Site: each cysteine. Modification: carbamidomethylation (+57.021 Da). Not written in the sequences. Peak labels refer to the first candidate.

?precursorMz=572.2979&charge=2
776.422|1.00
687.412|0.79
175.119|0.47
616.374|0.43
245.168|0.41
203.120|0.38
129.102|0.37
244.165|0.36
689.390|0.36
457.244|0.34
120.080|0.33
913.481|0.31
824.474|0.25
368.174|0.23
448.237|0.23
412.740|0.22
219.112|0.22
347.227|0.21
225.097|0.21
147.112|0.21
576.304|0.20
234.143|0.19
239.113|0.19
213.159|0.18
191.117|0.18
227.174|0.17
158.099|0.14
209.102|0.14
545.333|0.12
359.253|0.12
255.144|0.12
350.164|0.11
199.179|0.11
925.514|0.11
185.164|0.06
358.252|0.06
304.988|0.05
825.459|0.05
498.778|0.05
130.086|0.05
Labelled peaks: y1 = 175.119; y5 = 576.304; y6 = 689.390; y7 = 776.422; y8 = 913.481; y8^2+ = 457.244; b3 = 368.174; y8-H2O^2+ = 448.237; b3-H2O = 350.164; a2 = 203.120
Best match: MVHSINLSSR, 99%
Modified residues: none | Bonds covered: 5 of 9 | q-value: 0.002 | Protein: TRAF3-interacting protein 1 (Traf3ip1, Q149C2) | Position in protein: 615-624 | Protein's organism: Mus musculus | Neutral mass: 1142.581 Da | Residues whose order the peaks leave open: M1-V2, N6-S9

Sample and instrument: Biological source: Mus musculus. Proteomic profiling of mouse male germ cells isolated at nine sub-stages of spermatogenesis, from spermatogonia through meiosis to round spermatids. Each sample's peptides were split into five high-pH fractions and each fraction was analysed three times. Sample details: material: male germ cells; fraction: fraction 5. The protein sample was treated with trypsin for digestion. Note that the data were acquired on Q Exactive HF with HCD fragmentation.